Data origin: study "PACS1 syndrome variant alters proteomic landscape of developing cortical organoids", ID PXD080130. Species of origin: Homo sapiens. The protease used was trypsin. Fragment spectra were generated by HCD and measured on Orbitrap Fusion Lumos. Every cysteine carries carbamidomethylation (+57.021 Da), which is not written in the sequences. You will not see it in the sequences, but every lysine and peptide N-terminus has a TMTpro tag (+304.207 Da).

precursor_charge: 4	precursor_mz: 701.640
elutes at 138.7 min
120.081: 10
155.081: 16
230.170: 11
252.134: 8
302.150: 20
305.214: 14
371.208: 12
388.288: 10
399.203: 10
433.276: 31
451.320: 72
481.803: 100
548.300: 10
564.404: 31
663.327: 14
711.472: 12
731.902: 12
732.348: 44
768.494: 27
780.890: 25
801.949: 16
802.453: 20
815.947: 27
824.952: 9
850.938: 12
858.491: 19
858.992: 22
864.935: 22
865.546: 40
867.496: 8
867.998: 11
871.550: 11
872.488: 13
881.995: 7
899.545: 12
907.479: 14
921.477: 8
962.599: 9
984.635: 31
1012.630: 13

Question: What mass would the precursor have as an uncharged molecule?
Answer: 2802.531 Da, calculated as (m/z − 1.00728) × 4.

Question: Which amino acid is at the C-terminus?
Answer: Residue: lysine (K).

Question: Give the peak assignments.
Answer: 451.320 y1 | 564.404 y2 | 711.472 y3 | 768.494 y4 | 865.546 y5 | 962.599 y6 | 481.803 y6++ | 433.276 b1 | 548.300 b2 | 663.327 b3 | 780.890 b11++ | 864.935 b13++ | 921.477 b14++ | 732.348 b4-H3PO4 | 731.902 b11-H3PO4++ | 815.947 b13-H3PO4++ | 872.488 b14-H3PO4++ | 155.081 internal GP | 252.134 internal PPG | 302.150 internal PGF | 399.203 internal PPGF | 120.081 imm. F | 305.214 cleaved tag

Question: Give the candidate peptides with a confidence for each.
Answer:
- QDDS[+79.9663]PPRPIIGPALPPGFIK, confident, 99%

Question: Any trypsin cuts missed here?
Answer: No.

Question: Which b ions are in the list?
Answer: b1, b2, b3, b11, b13 and b14.

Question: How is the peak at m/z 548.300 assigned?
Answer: mz=548.300; ion=b2; description=the first 2 residues (QD), charge 1+